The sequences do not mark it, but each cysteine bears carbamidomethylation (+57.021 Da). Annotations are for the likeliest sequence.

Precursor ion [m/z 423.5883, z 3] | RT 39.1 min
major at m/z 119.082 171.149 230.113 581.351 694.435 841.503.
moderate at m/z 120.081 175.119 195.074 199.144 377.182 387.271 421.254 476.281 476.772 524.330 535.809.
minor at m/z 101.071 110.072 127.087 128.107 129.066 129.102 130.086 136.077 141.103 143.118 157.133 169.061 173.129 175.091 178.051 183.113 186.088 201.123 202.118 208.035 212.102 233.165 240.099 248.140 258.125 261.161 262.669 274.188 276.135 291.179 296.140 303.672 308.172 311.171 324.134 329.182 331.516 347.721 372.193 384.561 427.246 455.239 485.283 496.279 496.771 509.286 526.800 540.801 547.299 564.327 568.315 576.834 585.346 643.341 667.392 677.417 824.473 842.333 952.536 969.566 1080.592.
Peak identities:
- y1, 175.119
- y2, 274.188
- y3, 387.271
- y4, 524.330
- y4^2, 262.669
- y5, 581.351
- y5^2, 291.179
- y6, 694.435
- y6^2, 347.721
- y7, 841.503
- y7^2, 421.254
- y8, 969.566
- y8^2, 485.283
- y9^2, 535.809
- y10^2, 585.346
- b2, 199.144
- y5-NH3, 564.327
- y7-NH3, 824.473
- y8-NH3, 952.536
- y8-NH3^2, 476.772
- y9-H2O^2, 526.800
- y10-NH3^2, 576.834
- a2, 171.149
- int. VT-CO, 173.129
- int. VT-H2O, 183.113
- int. VT, 201.123
- int. TQ-CO, 202.118
- int. TQ-H2O, 212.102
- int. TQ, 230.113
- int. FL-CO, 233.165
- int. QF-CO, 248.140
- int. FL, 261.161
- int. QF, 276.135
- int. LGH, 308.172
- int. VTQ-H2O, 311.171
- int. VTQ, 329.182
- int. TQF, 377.182
- int. FLGH, 455.239
- imm Q, 101.071
- imm H, 110.072
- imm F, 120.081
First choice: VVTQFLGHIVR
Reliability: confident
Monoisotopic mass: 1267.7401 Da; Precursor error: +2.3 ppm; Intensity explained: 83%; Cleavages seen: 10 of 10; Observed mass: 1267.743 Da

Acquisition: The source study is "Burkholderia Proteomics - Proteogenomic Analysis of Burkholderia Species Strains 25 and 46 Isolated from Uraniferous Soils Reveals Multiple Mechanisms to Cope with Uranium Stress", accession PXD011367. Organism(s): Burkholderia sp. H5.7(2011). Conditions of this sample: strain: SRS-46; genome: SAMN08567954; material: cells; treatment: uranyl nitrate; dose: 1000 µM uranium; time: 1 day; medium: 4 M medium with 0.04% yeast extract. Enzyme used for proteolysis: trypsin. MS used: Q Exactive.